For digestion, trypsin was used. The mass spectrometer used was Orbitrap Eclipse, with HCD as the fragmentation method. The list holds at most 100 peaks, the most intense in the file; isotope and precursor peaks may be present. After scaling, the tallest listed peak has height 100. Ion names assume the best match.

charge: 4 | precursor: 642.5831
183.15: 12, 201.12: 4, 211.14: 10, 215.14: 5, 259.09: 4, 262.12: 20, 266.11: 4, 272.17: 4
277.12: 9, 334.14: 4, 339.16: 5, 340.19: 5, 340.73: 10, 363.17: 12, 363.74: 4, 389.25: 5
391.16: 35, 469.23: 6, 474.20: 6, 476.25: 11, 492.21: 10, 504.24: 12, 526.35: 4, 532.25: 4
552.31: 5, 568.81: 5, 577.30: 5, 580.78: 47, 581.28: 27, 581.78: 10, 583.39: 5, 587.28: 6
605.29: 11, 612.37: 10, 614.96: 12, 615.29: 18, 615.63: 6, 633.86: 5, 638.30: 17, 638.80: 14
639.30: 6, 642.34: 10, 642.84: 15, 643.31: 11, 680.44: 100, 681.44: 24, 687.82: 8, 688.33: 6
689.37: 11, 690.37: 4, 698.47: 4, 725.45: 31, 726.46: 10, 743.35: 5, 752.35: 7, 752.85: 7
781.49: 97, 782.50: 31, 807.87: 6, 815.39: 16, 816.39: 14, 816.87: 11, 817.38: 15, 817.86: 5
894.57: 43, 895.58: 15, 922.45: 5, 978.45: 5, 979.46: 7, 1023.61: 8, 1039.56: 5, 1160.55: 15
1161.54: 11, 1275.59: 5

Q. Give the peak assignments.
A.
  389.25 y3
  552.31 y4
  689.37 y5
  532.25 y8^2+
  1160.55 y9
  580.78 y9^2+
  1275.59 y10
  638.30 y10^2+
  687.82 y11^2+
  752.35 y12^2+
  816.87 y13^2+
  614.96 y15^3+
  612.37 b6
  725.45 b7
  743.35 y12-H2O^2+
  807.87 y13-H2O^2+
  340.19 int. PLE
  469.23 int. PLEE
  581.28 y9^2+ 13C
  581.78 y9^2+ 13C2
  615.29 y15^3+ 13C
  615.63 y15^3+ 13C2
  638.80 y10^2+ 13C
  639.30 y10^2+ 13C2
  726.46 b7 13C
  752.85 y12^2+ 13C

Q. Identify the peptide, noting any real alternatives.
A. LKAELGIPLEEVDPNEMHYLTR (very high)